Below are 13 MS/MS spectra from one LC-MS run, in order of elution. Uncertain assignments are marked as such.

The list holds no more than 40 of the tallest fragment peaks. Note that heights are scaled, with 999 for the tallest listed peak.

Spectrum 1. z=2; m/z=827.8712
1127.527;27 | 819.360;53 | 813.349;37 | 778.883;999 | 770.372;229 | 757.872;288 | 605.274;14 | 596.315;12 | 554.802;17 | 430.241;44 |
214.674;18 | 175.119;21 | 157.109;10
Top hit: MTSERERAPS[Phospho]PASR (very likely, 85%)
Organism: Mus musculus; Precursor neutral mass: 1653.728 Da
Matched peaks:
1127.527;27 <b_10-98> | 819.360;53 <prec-17^2> | 813.349;37 <n/a> | 778.883;999 <prec-98^2> | 770.372;229 <n/a> | 757.872;288 <n/a> | 605.274;14 <b_5> | 596.315;12 <y_6-98> | 554.802;17 <y_10-98^2> | 430.241;44 <y_4> |
214.674;18 <n/a> | 175.119;21 <y_1> | 157.109;10 <y_1-18>

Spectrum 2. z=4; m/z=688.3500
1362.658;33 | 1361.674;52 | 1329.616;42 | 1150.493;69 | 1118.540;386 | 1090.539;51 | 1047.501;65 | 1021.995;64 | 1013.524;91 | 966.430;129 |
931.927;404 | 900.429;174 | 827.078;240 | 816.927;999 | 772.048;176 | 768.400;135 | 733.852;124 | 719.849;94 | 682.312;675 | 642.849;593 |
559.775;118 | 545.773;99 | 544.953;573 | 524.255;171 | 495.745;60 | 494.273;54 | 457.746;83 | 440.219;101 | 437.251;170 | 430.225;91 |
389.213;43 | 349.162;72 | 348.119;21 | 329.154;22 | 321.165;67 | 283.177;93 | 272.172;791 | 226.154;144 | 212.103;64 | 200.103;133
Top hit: PGGPKPGGGPGMGAPGGHPKPPHRGGGEPR (very likely, 90%)
Organism: Mus musculus; Precursor neutral mass: 2749.371 Da; Termini: one end was not made by the enzyme
Matched peaks:
1362.658;33 <n/a> | 1361.674;52 <n/a> | 1329.616;42 <n/a> | 1150.493;69 <n/a> | 1118.540;386 <b_14> | 1090.539;51 <a_14> | 1047.501;65 <b_13> | 1021.995;64 <n/a> | 1013.524;91 <n/a> | 966.430;129 <n/a> |
931.927;404 <n/a> | 900.429;174 <n/a> | 827.078;240 <b_28^3> | 816.927;999 <y_16^2> | 772.048;176 <y_25^3> | 768.400;135 <y_15^2> | 733.852;124 <b_18^2> | 719.849;94 <n/a> | 682.312;675 <n/a> | 642.849;593 <y_12^2> |
559.775;118 <b_14^2> | 545.773;99 <n/a> | 544.953;573 <y_16^3> | 524.255;171 <b_13^2> | 495.745;60 <b_12^2> | 494.273;54 <PKPGGG internal> | 457.746;83 <n/a> | 440.219;101 <n/a> | 437.251;170 <b_5> | 430.225;91 <b_11^2> |
389.213;43 <n/a> | 349.162;72 <PGGH internal> | 348.119;21 <n/a> | 329.154;22 <n/a> | 321.165;67 <n/a> | 283.177;93 <GPK internal> | 272.172;791 <y_2> | 226.154;144 <PK internal> | 212.103;64 <b_3> | 200.103;133 <n/a>

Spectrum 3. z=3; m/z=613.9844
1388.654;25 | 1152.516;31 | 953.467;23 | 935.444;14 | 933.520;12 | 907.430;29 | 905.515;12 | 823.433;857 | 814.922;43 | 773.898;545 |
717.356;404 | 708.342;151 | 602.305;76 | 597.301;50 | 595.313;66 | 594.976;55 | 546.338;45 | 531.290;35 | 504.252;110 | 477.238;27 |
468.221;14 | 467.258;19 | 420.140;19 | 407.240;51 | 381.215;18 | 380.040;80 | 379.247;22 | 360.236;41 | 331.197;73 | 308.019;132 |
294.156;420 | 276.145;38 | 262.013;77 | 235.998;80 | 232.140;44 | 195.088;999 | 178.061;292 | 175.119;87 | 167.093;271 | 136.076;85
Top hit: GHVIPR[Dimethyl]GGMQAGFGGQSR (very likely, 85%)
Organism: Mus musculus; Precursor neutral mass: 1838.931 Da
Matched peaks:
1388.654;25 <n/a> | 1152.516;31 <y_12> | 953.467;23 <n/a> | 935.444;14 <n/a> | 933.520;12 <n/a> | 907.430;29 <y_9> | 905.515;12 <n/a> | 823.433;857 <y_16^2> | 814.922;43 <y_16-17^2> | 773.898;545 <y_15^2> |
717.356;404 <y_14^2> | 708.342;151 <y_7> | 602.305;76 <n/a> | 597.301;50 <n/a> | 595.313;66 <b_12^2> | 594.976;55 <y_17^3> | 546.338;45 <n/a> | 531.290;35 <b_10^2> | 504.252;110 <y_5> | 477.238;27 <n/a> |
468.221;14 <n/a> | 467.258;19 <b_9^2> | 420.140;19 <n/a> | 407.240;51 <b_4> | 381.215;18 <n/a> | 380.040;80 <n/a> | 379.247;22 <a_4> | 360.236;41 <n/a> | 331.197;73 <n/a> | 308.019;132 <n/a> |
294.156;420 <b_3> | 276.145;38 <b_3-18> | 262.013;77 <n/a> | 235.998;80 <n/a> | 232.140;44 <n/a> | 195.088;999 <b_2> | 178.061;292 <n/a> | 175.119;87 <y_1> | 167.093;271 <a_2> | 136.076;85 <n/a>

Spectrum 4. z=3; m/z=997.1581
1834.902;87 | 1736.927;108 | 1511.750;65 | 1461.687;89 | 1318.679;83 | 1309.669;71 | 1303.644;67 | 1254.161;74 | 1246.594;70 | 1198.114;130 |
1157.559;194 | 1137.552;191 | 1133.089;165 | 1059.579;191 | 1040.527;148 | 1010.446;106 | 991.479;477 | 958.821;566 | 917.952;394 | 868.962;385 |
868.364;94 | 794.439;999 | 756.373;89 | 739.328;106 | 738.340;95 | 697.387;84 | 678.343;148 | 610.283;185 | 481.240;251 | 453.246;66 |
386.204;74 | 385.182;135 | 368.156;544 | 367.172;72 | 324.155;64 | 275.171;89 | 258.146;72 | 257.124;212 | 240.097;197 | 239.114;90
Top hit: QQQLEEEAAKPPEPEKPVS[Phospho]PPPVEQK (very likely, 85%)
Organism: Mus musculus; Precursor neutral mass: 2988.452 Da
Matched peaks:
1834.902;87 <y_16> | 1736.927;108 <y_16-98> | 1511.750;65 <y_13> | 1461.687;89 <b_13-17> | 1318.679;83 <n/a> | 1309.669;71 <n/a> | 1303.644;67 <n/a> | 1254.161;74 <y_23-98^2> | 1246.594;70 <y_22^2> | 1198.114;130 <n/a> |
1157.559;194 <y_10> | 1137.552;191 <b_10-18> | 1133.089;165 <y_21-98^2> | 1059.579;191 <y_10-98> | 1040.527;148 <n/a> | 1010.446;106 <b_9-17> | 991.479;477 <prec-17^3> | 958.821;566 <n/a> | 917.952;394 <y_16^2> | 868.962;385 <y_16-98^2> |
868.364;94 <b_7-17> | 794.439;999 <y_7> | 756.373;89 <y_13^2> | 739.328;106 <b_6-17> | 738.340;95 <b_6-18> | 697.387;84 <y_6> | 678.343;148 <PPEPEK internal> | 610.283;185 <b_5-17> | 481.240;251 <b_4-17> | 453.246;66 <n/a> |
386.204;74 <y_3-18> | 385.182;135 <b_3> | 368.156;544 <b_3-17> | 367.172;72 <b_3-18> | 324.155;64 <PPE internal> | 275.171;89 <y_2> | 258.146;72 <y_2-17> | 257.124;212 <b_2> | 240.097;197 <b_2-17> | 239.114;90 <b_2-18>

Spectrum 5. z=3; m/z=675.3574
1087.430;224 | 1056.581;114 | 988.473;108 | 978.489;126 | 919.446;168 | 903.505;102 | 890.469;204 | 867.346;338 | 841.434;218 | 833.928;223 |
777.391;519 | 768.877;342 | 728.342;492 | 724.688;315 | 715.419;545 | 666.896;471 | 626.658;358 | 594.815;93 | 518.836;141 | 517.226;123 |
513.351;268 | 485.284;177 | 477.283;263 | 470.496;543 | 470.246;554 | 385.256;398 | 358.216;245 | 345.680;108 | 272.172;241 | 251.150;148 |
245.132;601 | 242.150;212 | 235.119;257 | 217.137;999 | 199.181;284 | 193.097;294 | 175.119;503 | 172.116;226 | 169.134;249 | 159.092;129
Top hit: MILIQD[Dehydrated]GSQNTNVDKPLR (long shot, 20%); else MILIQDGS[Dehydrated]QNTNVDKPLR (long shot, 20%)
Precursor neutral mass: 2023.050 Da
Matched peaks under the best match:
1087.430;224 <n/a> | 1056.581;114 <y_9> | 988.473;108 <n/a> | 978.489;126 <n/a> | 919.446;168 <n/a> | 903.505;102 <n/a> | 890.469;204 <y_16^2> | 867.346;338 <n/a> | 841.434;218 <n/a> | 833.928;223 <y_15^2> |
777.391;519 <y_14^2> | 768.877;342 <y_14-17^2> | 728.342;492 <n/a> | 724.688;315 <n/a> | 715.419;545 <n/a> | 666.896;471 <n/a> | 626.658;358 <n/a> | 594.815;93 <n/a> | 518.836;141 <n/a> | 517.226;123 <n/a> |
513.351;268 <y_4> | 485.284;177 <n/a> | 477.283;263 <n/a> | 470.496;543 <n/a> | 470.246;554 <n/a> | 385.256;398 <y_3> | 358.216;245 <b_3> | 345.680;108 <n/a> | 272.172;241 <n/a> | 251.150;148 <n/a> |
245.132;601 <b_2> | 242.150;212 <n/a> | 235.119;257 <n/a> | 217.137;999 <a_2> | 199.181;284 <n/a> | 193.097;294 <n/a> | 175.119;503 <y_1> | 172.116;226 <n/a> | 169.134;249 <n/a> | 159.092;129 <n/a>

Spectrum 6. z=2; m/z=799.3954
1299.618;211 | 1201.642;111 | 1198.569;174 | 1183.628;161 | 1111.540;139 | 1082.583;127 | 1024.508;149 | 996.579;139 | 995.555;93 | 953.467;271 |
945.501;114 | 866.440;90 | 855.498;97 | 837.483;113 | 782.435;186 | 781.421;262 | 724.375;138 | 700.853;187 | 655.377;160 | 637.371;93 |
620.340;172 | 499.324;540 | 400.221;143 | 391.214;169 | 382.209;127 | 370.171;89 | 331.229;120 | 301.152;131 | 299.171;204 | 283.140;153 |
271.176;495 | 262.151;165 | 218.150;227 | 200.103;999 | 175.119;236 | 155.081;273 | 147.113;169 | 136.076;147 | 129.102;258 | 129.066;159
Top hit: AGAVTSSASLSS[Phospho]PALAK (very likely, 85%); else AGAVTSSASLS[Phospho]SPALAK (long shot, 15%)
Organism: Mus musculus; Precursor neutral mass: 1596.776 Da
Matched peaks under the best match:
1299.618;211 <y_13> | 1201.642;111 <y_13-98> | 1198.569;174 <y_12> | 1183.628;161 <n/a> | 1111.540;139 <y_11> | 1082.583;127 <n/a> | 1024.508;149 <y_10> | 996.579;139 <n/a> | 995.555;93 <n/a> | 953.467;271 <y_9> |
945.501;114 <n/a> | 866.440;90 <y_8> | 855.498;97 <y_9-98> | 837.483;113 <n/a> | 782.435;186 <n/a> | 781.421;262 <n/a> | 724.375;138 <n/a> | 700.853;187 <n/a> | 655.377;160 <y_7-98> | 637.371;93 <n/a> |
620.340;172 <n/a> | 499.324;540 <y_5> | 400.221;143 <b_5> | 391.214;169 <n/a> | 382.209;127 <b_5-18> | 370.171;89 <n/a> | 331.229;120 <n/a> | 301.152;131 <n/a> | 299.171;204 <b_4> | 283.140;153 <n/a> |
271.176;495 <a_4> | 262.151;165 <n/a> | 218.150;227 <y_2> | 200.103;999 <b_3> | 175.119;236 <n/a> | 155.081;273 <n/a> | 147.113;169 <y_1> | 136.076;147 <n/a> | 129.102;258 <y_1-18> | 129.066;159 <b_2>

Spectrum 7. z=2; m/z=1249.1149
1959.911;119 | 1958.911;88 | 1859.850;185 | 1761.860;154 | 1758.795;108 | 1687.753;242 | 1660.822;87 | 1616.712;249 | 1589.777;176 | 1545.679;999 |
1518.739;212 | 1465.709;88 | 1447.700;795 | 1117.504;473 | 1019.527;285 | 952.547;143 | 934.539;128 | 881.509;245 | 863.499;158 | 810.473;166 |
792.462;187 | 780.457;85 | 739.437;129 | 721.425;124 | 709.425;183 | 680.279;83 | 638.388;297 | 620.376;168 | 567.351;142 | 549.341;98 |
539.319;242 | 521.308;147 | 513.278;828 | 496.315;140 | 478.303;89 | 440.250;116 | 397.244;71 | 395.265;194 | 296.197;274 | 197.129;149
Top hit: AATPVVVTAAAPAMEPGPSVS[Phospho]PGPSR (very likely, 90%)
Organism: Mus musculus; Precursor neutral mass: 2496.215 Da
Matched peaks:
1959.911;119 <y_20+i> | 1958.911;88 <y_20> | 1859.850;185 <y_19> | 1761.860;154 <y_19-98> | 1758.795;108 <y_18> | 1687.753;242 <y_17> | 1660.822;87 <y_18-98> | 1616.712;249 <y_16> | 1589.777;176 <y_17-98> | 1545.679;999 <y_15> |
1518.739;212 <y_16-98> | 1465.709;88 <n/a> | 1447.700;795 <y_15-98> | 1117.504;473 <y_11> | 1019.527;285 <y_11-98> | 952.547;143 <b_11> | 934.539;128 <b_11-18> | 881.509;245 <b_10> | 863.499;158 <b_10-18> | 810.473;166 <b_9> |
792.462;187 <b_9-18> | 780.457;85 <n/a> | 739.437;129 <b_8> | 721.425;124 <b_8-18> | 709.425;183 <n/a> | 680.279;83 <y_6> | 638.388;297 <b_7> | 620.376;168 <b_7-18> | 567.351;142 <PVVVTA internal> | 549.341;98 <n/a> |
539.319;242 <b_6> | 521.308;147 <b_6-18> | 513.278;828 <y_5> | 496.315;140 <PVVVT internal> | 478.303;89 <n/a> | 440.250;116 <b_5> | 397.244;71 <TPVV internal> | 395.265;194 <PVVV internal> | 296.197;274 <PVV internal> | 197.129;149 <PV internal>

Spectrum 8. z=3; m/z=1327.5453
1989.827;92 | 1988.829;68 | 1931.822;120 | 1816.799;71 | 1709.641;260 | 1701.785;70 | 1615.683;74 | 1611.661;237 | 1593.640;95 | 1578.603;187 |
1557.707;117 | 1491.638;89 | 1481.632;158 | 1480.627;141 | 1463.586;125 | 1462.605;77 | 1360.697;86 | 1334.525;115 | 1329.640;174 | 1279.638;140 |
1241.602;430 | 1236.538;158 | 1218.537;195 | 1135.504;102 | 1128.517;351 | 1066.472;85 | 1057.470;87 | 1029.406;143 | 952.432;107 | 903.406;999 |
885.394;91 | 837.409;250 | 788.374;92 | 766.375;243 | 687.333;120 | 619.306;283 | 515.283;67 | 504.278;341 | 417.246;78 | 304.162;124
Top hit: KLSGEGDTDPGALSNDGSDDGPSVMDETS[Phospho]NDAFDSLER (very likely, 95%)
Precursor neutral mass: 3979.614 Da
Matched peaks:
1989.827;92 <b_21+i> | 1988.829;68 <b_21> | 1931.822;120 <b_20> | 1816.799;71 <b_19> | 1709.641;260 <y_14> | 1701.785;70 <n/a> | 1615.683;74 <n/a> | 1611.661;237 <y_14-98> | 1593.640;95 <n/a> | 1578.603;187 <y_13> |
1557.707;117 <b_16> | 1491.638;89 <n/a> | 1481.632;158 <y_13-98+i> | 1480.627;141 <y_13-98> | 1463.586;125 <y_12> | 1462.605;77 <n/a> | 1360.697;86 <n/a> | 1334.525;115 <y_11> | 1329.640;174 <n/a> | 1279.638;140 <n/a> |
1241.602;430 <b_13> | 1236.538;158 <y_11-98> | 1218.537;195 <n/a> | 1135.504;102 <y_10-98> | 1128.517;351 <b_12> | 1066.472;85 <y_9> | 1057.470;87 <b_11> | 1029.406;143 <n/a> | 952.432;107 <y_8> | 903.406;999 <b_9> |
885.394;91 <b_9-18> | 837.409;250 <y_7> | 788.374;92 <b_8> | 766.375;243 <y_6> | 687.333;120 <b_7> | 619.306;283 <y_5> | 515.283;67 <b_5> | 504.278;341 <y_4> | 417.246;78 <y_3> | 304.162;124 <y_2>

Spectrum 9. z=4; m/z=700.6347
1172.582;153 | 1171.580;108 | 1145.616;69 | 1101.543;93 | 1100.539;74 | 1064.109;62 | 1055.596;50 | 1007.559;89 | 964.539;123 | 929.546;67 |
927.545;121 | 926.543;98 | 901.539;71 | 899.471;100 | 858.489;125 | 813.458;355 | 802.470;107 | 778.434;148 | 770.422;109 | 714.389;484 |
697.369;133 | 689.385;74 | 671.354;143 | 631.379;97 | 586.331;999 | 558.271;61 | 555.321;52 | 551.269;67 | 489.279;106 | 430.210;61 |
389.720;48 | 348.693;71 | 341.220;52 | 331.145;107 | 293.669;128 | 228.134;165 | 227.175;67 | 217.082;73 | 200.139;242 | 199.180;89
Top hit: NLESEVLSLQREKEELVLELQTAK with an M+1 precursor (very likely, 90%)
Organism: Mus musculus; Precursor neutral mass: 2798.510 Da (M+1 peak)
Matched peaks:
1172.582;153 <n/a> | 1171.580;108 <n/a> | 1145.616;69 <n/a> | 1101.543;93 <n/a> | 1100.539;74 <n/a> | 1064.109;62 <y_18^2> | 1055.596;50 <y_18-17^2> | 1007.559;89 <y_17^2> | 964.539;123 <n/a> | 929.546;67 <n/a> |
927.545;121 <n/a> | 926.543;98 <n/a> | 901.539;71 <y_8> | 899.471;100 <n/a> | 858.489;125 <n/a> | 813.458;355 <n/a> | 802.470;107 <y_7> | 778.434;148 <n/a> | 770.422;109 <n/a> | 714.389;484 <n/a> |
697.369;133 <n/a> | 689.385;74 <y_6> | 671.354;143 <n/a> | 631.379;97 <n/a> | 586.331;999 <n/a> | 558.271;61 <n/a> | 555.321;52 <n/a> | 551.269;67 <n/a> | 489.279;106 <n/a> | 430.210;61 <n/a> |
389.720;48 <n/a> | 348.693;71 <n/a> | 341.220;52 <n/a> | 331.145;107 <n/a> | 293.669;128 <n/a> | 228.134;165 <b_2> | 227.175;67 <n/a> | 217.082;73 <n/a> | 200.139;242 <a_2> | 199.180;89 <n/a>

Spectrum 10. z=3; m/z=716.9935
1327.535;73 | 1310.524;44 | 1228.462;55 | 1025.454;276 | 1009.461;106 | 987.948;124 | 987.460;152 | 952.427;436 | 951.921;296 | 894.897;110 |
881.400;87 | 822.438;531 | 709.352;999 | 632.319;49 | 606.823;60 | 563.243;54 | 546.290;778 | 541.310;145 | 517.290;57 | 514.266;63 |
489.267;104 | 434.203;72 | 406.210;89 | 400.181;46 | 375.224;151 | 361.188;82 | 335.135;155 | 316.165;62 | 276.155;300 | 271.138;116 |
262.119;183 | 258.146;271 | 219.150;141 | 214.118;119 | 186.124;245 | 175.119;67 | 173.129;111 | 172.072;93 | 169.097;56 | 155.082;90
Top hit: M[Oxidation]NCD[Dehydrated]RVFNVFCLYGNVEK (long shot, 35%)
Precursor neutral mass: 2147.959 Da
Matched peaks:
1327.535;73 <b_11> | 1310.524;44 <b_11-17> | 1228.462;55 <n/a> | 1025.454;276 <n/a> | 1009.461;106 <n/a> | 987.948;124 <n/a> | 987.460;152 <n/a> | 952.427;436 <n/a> | 951.921;296 <n/a> | 894.897;110 <n/a> |
881.400;87 <n/a> | 822.438;531 <y_7> | 709.352;999 <y_6> | 632.319;49 <n/a> | 606.823;60 <n/a> | 563.243;54 <n/a> | 546.290;778 <y_5> | 541.310;145 <n/a> | 517.290;57 <RVFN internal> | 514.266;63 <n/a> |
489.267;104 <y_4> | 434.203;72 <YGNV internal> | 406.210;89 <n/a> | 400.181;46 <GNVE internal> | 375.224;151 <y_3> | 361.188;82 <VFN internal> | 335.135;155 <YGN internal> | 316.165;62 <n/a> | 276.155;300 <y_2> | 271.138;116 <GNV internal> |
262.119;183 <FN internal> | 258.146;271 <y_2-18> | 219.150;141 <n/a> | 214.118;119 <NV internal> | 186.124;245 <NV-28 internal> | 175.119;67 <n/a> | 173.129;111 <n/a> | 172.072;93 <GN internal> | 169.097;56 <n/a> | 155.082;90 <n/a>

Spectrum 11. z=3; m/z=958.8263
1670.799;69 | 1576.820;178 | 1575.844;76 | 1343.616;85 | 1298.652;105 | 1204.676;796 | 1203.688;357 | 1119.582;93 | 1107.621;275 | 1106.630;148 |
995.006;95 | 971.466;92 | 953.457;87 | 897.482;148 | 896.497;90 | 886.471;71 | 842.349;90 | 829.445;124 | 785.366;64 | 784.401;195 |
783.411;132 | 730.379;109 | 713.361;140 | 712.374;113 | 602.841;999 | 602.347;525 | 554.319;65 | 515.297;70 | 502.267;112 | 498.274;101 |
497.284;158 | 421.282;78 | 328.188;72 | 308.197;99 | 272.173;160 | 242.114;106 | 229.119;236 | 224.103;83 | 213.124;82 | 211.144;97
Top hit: VEVPGTFVGPPSMPSGMPPLLASQ[Deamidated]PQPR (likely, 80%); else VEVPGTFVGPPSMPSGMPPLLASQPQ[Deamidated]PR (long shot, 10%)
Organism: Mus musculus; Precursor neutral mass: 2873.457 Da
Matched peaks under the best match:
1670.799;69 <b_17> | 1576.820;178 <y_15> | 1575.844;76 <n/a> | 1343.616;85 <n/a> | 1298.652;105 <b_13> | 1204.676;796 <y_11> | 1203.688;357 <n/a> | 1119.582;93 <n/a> | 1107.621;275 <y_10> | 1106.630;148 <n/a> |
995.006;95 <y_19^2> | 971.466;92 <n/a> | 953.457;87 <n/a> | 897.482;148 <y_8> | 896.497;90 <n/a> | 886.471;71 <b_9> | 842.349;90 <n/a> | 829.445;124 <b_8> | 785.366;64 <n/a> | 784.401;195 <y_7> |
783.411;132 <n/a> | 730.379;109 <b_7> | 713.361;140 <y_6> | 712.374;113 <b_7-18> | 602.841;999 <y_11^2> | 602.347;525 <n/a> | 554.319;65 <y_10^2> | 515.297;70 <n/a> | 502.267;112 <PGTFV internal> | 498.274;101 <n/a> |
497.284;158 <y_4> | 421.282;78 <PPLL internal> | 328.188;72 <b_3> | 308.197;99 <PPL internal> | 272.173;160 <y_2> | 242.114;106 <PSG internal> | 229.119;236 <b_2> | 224.103;83 <PSG-18 internal> | 213.124;82 <n/a> | 211.144;97 <PL internal>

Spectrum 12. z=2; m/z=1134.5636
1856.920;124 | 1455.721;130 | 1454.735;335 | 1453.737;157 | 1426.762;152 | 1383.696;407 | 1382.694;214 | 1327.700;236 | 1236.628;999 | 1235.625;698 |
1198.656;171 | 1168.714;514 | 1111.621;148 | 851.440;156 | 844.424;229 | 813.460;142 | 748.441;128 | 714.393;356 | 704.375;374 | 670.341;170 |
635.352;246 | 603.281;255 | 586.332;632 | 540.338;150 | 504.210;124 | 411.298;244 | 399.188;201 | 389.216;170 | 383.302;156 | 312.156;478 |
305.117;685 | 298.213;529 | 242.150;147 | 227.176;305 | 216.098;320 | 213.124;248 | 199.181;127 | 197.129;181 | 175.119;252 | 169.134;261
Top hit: SQPVDSSLAFPWTFPFGIDR with an M+1 precursor (very likely, 90%)
Organism: Mus musculus; Precursor neutral mass: 2267.113 Da (M+1 peak)
Matched peaks:
1856.920;124 <n/a> | 1455.721;130 <n/a> | 1454.735;335 <y_12+i> | 1453.737;157 <y_12> | 1426.762;152 <n/a> | 1383.696;407 <y_11+i> | 1382.694;214 <y_11> | 1327.700;236 <n/a> | 1236.628;999 <y_10+i> | 1235.625;698 <y_10> |
1198.656;171 <n/a> | 1168.714;514 <n/a> | 1111.621;148 <n/a> | 851.440;156 <y_7> | 844.424;229 <n/a> | 813.460;142 <n/a> | 748.441;128 <n/a> | 714.393;356 <n/a> | 704.375;374 <y_6> | 670.341;170 <n/a> |
635.352;246 <n/a> | 603.281;255 <n/a> | 586.332;632 <n/a> | 540.338;150 <n/a> | 504.210;124 <n/a> | 411.298;244 <n/a> | 399.188;201 <n/a> | 389.216;170 <n/a> | 383.302;156 <n/a> | 312.156;478 <n/a> |
305.117;685 <n/a> | 298.213;529 <n/a> | 242.150;147 <n/a> | 227.176;305 <n/a> | 216.098;320 <b_2> | 213.124;248 <n/a> | 199.181;127 <n/a> | 197.129;181 <n/a> | 175.119;252 <y_1> | 169.134;261 <n/a>

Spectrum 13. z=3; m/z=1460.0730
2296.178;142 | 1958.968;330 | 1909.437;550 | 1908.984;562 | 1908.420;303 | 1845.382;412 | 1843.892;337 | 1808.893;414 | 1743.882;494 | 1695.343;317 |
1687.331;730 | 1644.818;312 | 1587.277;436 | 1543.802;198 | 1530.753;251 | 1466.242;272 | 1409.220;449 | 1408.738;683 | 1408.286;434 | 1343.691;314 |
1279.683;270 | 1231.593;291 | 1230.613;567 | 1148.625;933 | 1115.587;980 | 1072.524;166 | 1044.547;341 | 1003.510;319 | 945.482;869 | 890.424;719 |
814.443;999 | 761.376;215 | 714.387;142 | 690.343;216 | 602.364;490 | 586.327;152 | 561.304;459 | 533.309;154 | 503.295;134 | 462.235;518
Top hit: GLQYVEAEISINEDGTVFDGRPIESLSLIDAVMPDVVQTR with an M+2 precursor (very likely, 90%)
Organism: Mus musculus; Precursor neutral mass: 4377.197 Da (M+2 peak)
Matched peaks:
2296.178;142 <n/a> | 1958.968;330 <n/a> | 1909.437;550 <n/a> | 1908.984;562 <n/a> | 1908.420;303 <y_35^2> | 1845.382;412 <n/a> | 1843.892;337 <n/a> | 1808.893;414 <n/a> | 1743.882;494 <y_32^2> | 1695.343;317 <n/a> |
1687.331;730 <y_31^2> | 1644.818;312 <n/a> | 1587.277;436 <y_29^2> | 1543.802;198 <y_14> | 1530.753;251 <n/a> | 1466.242;272 <n/a> | 1409.220;449 <n/a> | 1408.738;683 <n/a> | 1408.286;434 <n/a> | 1343.691;314 <y_12> |
1279.683;270 <y_23^2> | 1231.593;291 <n/a> | 1230.613;567 <y_11> | 1148.625;933 <y_21^2> | 1115.587;980 <y_10> | 1072.524;166 <b_10-18> | 1044.547;341 <y_9> | 1003.510;319 <b_9> | 945.482;869 <y_8> | 890.424;719 <b_8> |
814.443;999 <y_7> | 761.376;215 <b_7> | 714.387;142 <n/a> | 690.343;216 <b_6> | 602.364;490 <y_5> | 586.327;152 <n/a> | 561.304;459 <b_5> | 533.309;154 <a_5> | 503.295;134 <y_4> | 462.235;518 <b_4>

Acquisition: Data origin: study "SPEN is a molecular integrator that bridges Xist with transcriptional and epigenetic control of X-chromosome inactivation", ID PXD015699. Species: Mus musculus. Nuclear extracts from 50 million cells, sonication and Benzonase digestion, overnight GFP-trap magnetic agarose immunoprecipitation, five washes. Digestion protease: trypsin. Instrument used: Q Exactive HF-X. Fragmentation used: HCD.